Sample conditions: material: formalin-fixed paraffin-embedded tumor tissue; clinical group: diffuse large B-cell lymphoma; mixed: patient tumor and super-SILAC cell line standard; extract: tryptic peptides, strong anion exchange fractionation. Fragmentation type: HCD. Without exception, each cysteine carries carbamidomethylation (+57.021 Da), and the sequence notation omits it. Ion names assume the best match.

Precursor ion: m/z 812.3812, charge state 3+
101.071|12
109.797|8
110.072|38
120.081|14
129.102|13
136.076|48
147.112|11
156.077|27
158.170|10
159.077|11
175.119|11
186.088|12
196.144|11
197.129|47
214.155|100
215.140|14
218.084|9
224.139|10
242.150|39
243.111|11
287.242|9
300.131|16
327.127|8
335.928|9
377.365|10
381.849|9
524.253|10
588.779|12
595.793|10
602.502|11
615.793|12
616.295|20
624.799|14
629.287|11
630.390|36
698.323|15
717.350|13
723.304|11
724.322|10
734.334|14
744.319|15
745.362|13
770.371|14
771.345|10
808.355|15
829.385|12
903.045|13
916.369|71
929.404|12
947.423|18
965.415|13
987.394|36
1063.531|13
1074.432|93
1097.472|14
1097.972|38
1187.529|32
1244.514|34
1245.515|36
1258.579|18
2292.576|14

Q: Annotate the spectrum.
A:
m/z 156.077: y1 +H
m/z 243.111: y2 +S
m/z 300.131: y3 +G
m/z 629.287: y6 +SEL
m/z 744.319: y7 +D
m/z 916.369: y9 +GD
m/z 987.394: y10 +A
m/z 1074.432: y11 +S
m/z 1187.529: y12 +L
m/z 1097.472: y23++
m/z 242.150: b2 +QL
m/z 1063.531: b11
m/z 624.799: b13++ +QG
m/z 947.423: b20++
m/z 524.253: y5-H2O
m/z 224.139: b2-H2O
m/z 615.793: b13-H2O++
m/z 616.295: b13-NH3++
m/z 101.071: a1
m/z 214.155: a2
m/z 159.077: int(SA)
m/z 186.088: int(QG)
m/z 110.072: imm. H

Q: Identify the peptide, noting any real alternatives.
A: {"QLPGSHSEAGVQGLSAGDDSELGSH": "very likely, 90%"}

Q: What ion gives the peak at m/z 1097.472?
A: The peak at m/z 1097.472 is the ion y23++, which here means the last 23 residues (PGSHSEAGVQGLSAGDDSELGSH), charge 2+.